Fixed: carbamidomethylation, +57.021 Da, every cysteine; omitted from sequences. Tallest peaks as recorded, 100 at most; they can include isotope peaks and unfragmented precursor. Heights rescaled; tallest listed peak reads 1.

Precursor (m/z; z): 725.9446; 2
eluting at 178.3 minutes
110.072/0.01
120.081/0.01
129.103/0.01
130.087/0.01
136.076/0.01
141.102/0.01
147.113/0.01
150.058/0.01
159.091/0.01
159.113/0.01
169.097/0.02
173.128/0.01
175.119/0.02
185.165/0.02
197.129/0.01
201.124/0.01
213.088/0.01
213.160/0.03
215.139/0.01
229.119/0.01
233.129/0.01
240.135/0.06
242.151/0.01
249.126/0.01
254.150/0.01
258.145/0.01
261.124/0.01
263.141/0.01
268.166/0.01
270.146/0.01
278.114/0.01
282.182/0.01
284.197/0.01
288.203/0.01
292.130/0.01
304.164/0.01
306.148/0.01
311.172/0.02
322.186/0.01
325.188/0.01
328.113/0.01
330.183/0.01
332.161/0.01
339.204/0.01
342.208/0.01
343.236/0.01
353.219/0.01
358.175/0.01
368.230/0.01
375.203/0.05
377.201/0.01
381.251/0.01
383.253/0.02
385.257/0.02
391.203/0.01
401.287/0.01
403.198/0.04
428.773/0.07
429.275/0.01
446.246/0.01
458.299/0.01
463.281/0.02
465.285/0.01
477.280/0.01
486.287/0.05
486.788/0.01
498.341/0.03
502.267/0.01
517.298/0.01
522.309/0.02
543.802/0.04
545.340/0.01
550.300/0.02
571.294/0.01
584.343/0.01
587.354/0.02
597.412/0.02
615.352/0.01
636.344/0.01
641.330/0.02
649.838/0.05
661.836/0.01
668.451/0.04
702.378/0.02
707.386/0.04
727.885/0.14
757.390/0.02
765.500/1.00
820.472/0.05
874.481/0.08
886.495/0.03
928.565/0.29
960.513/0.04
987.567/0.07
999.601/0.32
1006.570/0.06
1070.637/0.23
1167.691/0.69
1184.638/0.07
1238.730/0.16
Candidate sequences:
1) VLAPAAYPAVLPLR: 99%
Molecular formula: C70H115N17O16; Organism: Toxoplasma gondii
Annotated peaks:
imm. Y	136.076
int. AP-28	141.102
int. AP	169.097
y1	175.119
a2	185.165
b2	213.160
int. YP-28	233.129
int. APA	240.135
int. YP	261.124
int. PAV	268.166
int. LAP	282.182
b3	284.197
y2	288.203
int. AAY	306.148
int. APAA	311.172
int. AYP	332.161
int. LAPA	353.219
y3-17	368.230
b4	381.251
y7^2	383.253
y3	385.257
int. PAAY	403.198
y4	498.341
y5	597.412
y6	668.451
y7	765.500
y8	928.565
y9	999.601
y10	1070.637
y11	1167.691
y12	1238.730

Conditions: Organisms in this study: Homo sapiens and Toxoplasma gondii RH. The digestion used trypsin. The experiment used Q Exactive HF as its mass spectrometer.